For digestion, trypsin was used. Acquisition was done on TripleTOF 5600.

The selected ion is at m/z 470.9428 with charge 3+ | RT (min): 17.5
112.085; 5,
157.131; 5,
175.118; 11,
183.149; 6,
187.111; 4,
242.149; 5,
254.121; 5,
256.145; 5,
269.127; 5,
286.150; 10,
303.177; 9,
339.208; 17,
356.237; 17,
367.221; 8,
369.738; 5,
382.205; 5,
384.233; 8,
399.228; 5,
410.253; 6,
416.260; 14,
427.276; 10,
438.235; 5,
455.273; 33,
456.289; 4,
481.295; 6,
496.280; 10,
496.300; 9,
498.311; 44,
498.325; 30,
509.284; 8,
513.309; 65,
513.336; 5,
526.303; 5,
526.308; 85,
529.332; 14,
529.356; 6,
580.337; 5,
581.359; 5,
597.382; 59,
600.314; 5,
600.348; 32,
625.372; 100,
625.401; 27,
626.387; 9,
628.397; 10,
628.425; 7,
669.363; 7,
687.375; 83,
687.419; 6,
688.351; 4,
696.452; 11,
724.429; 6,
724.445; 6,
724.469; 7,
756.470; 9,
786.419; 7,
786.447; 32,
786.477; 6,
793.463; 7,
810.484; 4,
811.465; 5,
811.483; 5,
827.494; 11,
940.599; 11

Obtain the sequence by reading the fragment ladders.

Precursor m/z = 470.9428, charge = 3+, neutral mass = 1409.807 Da.

From a start of water plus a proton (19.018), the y ions read from the C-terminal end:
y1 175.118: +156.100 = R
y2 303.177: +128.059 = Q
y3 416.260: +113.083 = L/I
y4 513.309: +97.049 = P
y5 600.348: +87.039 = S
y6 687.375: +87.027 = S
y7 786.447: +99.072 = V
Final y -> MH+: 624.37 = an open gap

Starting from a proton (1.007), the b series reads from the N-terminus:
b(n) 384.233: +383.226 = an open gap
b(n) 455.273: +71.040 = A
b(n) 526.308: +71.035 = A
b(n) 625.372: +99.064 = V
b(n) 724.445: +99.073 = V
b(n) 811.483: +87.038 = S

The steps fix <gap 383.226>AAVVSSPLQR, where a mass stands for residues that they leave open. L is written for L/I.

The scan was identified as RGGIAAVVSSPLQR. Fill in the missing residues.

383.226 Da is RGGI, whose residues add up to 383.228.
Total: 1409.810 Da calculated, 1409.807 Da from the precursor.

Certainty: 0.99
Peak annotations: 112.09: Imm-R-NH3 | 175.12: y1 | 242.15: internal LQ | 254.12: b3-NH3 | 286.15: y2-NH3 | 303.18: y2 | 356.24: a4 | 384.23: b4 | 399.23: y3-NH3 | 416.26: y3 | 427.28: a5 | 455.27: b5 | 496.28: y4-NH3 | 498.31: a6 | 509.28: b6-NH3 | 513.31: y4 | 526.31: b6 | 597.38: a7 | 600.35: y5 | 625.37: b7 | 669.36: y6-H2O | 687.38: y6 | 696.45: a8 | 724.45: b8 | 786.45: y7 | 793.46: b9-H2O | 811.48: b9